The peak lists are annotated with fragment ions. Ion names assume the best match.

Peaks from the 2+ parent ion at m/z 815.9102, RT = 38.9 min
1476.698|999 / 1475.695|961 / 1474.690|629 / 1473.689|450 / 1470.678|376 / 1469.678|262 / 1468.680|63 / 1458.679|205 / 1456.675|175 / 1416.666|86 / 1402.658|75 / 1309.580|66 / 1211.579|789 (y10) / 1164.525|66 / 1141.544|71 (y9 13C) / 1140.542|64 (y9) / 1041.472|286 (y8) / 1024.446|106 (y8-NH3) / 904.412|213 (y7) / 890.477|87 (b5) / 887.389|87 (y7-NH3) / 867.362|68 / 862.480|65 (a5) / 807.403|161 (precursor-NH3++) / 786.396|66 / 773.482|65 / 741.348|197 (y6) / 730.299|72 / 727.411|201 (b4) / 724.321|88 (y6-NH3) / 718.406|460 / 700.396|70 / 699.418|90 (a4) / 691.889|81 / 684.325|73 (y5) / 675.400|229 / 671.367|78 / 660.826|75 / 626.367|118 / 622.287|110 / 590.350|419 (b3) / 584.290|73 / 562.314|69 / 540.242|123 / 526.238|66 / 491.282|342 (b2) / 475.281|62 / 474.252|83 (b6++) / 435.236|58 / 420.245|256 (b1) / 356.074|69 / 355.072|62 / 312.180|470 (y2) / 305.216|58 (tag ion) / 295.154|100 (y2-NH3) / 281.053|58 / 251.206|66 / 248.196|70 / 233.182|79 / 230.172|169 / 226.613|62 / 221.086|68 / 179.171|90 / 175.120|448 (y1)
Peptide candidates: {"(tmtpro)-DAVHYGGWEHR": "near certain, 99%"}
Modified residues: a TMTpro tag on the N-terminus
Monoisotopic mass: 1629.7973 Da
Bonds covered: 8 of 10
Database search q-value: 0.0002
Precursor neutral mass: 1629.806 Da

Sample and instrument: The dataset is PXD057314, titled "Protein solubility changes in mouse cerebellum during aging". Organism(s): Mus musculus. Cleaved with trypsin. Instrument: Orbitrap Exploris 480, HCD.